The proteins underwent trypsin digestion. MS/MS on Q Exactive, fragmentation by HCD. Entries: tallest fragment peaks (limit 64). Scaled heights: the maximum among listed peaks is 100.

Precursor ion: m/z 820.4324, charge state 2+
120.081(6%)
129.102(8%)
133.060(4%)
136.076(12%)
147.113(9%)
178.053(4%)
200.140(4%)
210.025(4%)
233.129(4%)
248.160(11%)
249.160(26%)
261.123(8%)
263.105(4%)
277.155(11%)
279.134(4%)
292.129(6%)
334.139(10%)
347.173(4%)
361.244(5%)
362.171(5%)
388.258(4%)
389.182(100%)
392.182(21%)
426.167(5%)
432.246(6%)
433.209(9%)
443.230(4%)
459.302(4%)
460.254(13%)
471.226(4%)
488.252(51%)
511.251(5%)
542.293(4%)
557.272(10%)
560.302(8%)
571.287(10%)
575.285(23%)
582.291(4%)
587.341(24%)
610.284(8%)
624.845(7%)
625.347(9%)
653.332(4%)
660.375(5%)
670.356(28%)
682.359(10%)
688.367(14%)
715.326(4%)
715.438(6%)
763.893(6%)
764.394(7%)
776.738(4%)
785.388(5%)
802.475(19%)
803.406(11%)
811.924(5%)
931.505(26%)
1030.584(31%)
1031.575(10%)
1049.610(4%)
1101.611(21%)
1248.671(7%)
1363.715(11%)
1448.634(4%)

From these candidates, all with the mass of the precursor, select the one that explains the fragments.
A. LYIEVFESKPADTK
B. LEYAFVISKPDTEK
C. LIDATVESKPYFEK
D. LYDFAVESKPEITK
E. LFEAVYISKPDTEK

D. The number of matched b and y ions is 6 for A, 2 for B, 2 for C, 17 for D and 3 for E.

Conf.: firm, 99%
Ions assigned: Imm-F (120.081), y1-H2O (129.102), Imm-Y (136.076), y1 (147.113), y2 (248.160), a2 (249.160), b2 (277.155), int DFA (334.139), y3 (361.244), b3 (392.182), int YDF (426.167), int DFAV (433.209), a5 (582.291), y5 (587.341), b5 (610.284), y11²⁺ (624.845), y11²⁺+i (625.347), y12²⁺ (682.359), y6 (715.438), y13²⁺ (763.893), y13²⁺+i (764.394), y7 (802.475), parent-NH3²⁺ (811.924), y8 (931.505), y9 (1030.584), y10 (1101.611), y11 (1248.671), y12 (1363.715)